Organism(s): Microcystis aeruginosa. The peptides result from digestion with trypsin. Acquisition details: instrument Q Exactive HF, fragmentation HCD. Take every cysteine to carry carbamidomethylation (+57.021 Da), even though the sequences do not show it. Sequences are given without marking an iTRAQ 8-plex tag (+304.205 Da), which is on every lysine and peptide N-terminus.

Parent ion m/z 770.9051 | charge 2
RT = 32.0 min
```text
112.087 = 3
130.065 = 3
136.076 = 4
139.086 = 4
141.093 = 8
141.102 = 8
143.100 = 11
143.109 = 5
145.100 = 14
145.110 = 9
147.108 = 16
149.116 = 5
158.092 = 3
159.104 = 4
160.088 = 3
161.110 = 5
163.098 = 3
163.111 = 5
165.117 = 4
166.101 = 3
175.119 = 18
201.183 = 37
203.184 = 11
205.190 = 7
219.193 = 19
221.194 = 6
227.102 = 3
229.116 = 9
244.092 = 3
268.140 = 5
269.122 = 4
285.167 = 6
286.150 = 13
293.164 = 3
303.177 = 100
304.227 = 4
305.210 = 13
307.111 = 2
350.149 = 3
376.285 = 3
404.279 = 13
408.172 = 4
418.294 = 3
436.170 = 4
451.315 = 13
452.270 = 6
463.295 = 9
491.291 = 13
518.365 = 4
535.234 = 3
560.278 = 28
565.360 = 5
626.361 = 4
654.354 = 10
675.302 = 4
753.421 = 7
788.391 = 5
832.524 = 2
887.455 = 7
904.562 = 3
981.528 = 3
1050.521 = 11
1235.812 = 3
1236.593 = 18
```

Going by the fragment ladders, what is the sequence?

A neutral mass of 1539.796 Da follows from the precursor at m/z 770.9051 with charge 2+.

The y ions, taken from the C-terminus, build up from water plus a proton (19.018):
y1 175.119: +156.101 = R
y2 303.177: +128.058 = Q
y ion 560.278: +257.101 = possibly A + W, or C(+57.02) + P, or E + Q (order not shown)
y ion 675.302: +115.024 = D
y ion 788.391: +113.089 = L/I
y ion 887.455: +99.064 = V
y ion 1050.521: +163.066 = Y
How far from the last y ion to MH+? 490.28 = W with the terminal +304.21

Start at 1.007 (a proton) and follow the b series from the N-terminus:
b1 491.291: +490.284 = W with the terminal +304.21
b2 654.354: +163.063 = Y
b3 753.421: +99.067 = V
b5 981.528: +228.107 = possibly D + L/I, or E + V, or M + P (order not shown)

These singly charged ions give only part of the sequence: WYVLD<gap 257.101>QR. Read L as L or I.

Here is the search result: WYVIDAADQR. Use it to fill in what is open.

AAD weighs 257.101, for the gap of 257.101.
Its calculated mass is 1539.799 Da, and the precursor gives 1539.796.

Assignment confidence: 0.99
Ions assigned: 112.087 -> immonium R-NH3; 136.076 -> immonium Y; 158.092 -> y1-NH3; 175.119 -> y1; 229.116 -> ID internal; 244.092 -> DQ internal; 285.167 -> y2-H2O; 286.150 -> y2-NH3; 303.177 -> y2; 305.210 -> whole tag; 463.295 -> a1; 491.291 -> b1; 560.278 -> y5; 626.361 -> a2; 654.354 -> b2; 675.302 -> y6; 753.421 -> b3; 788.391 -> y7; 887.455 -> y8; 981.528 -> b5; 1050.521 -> y9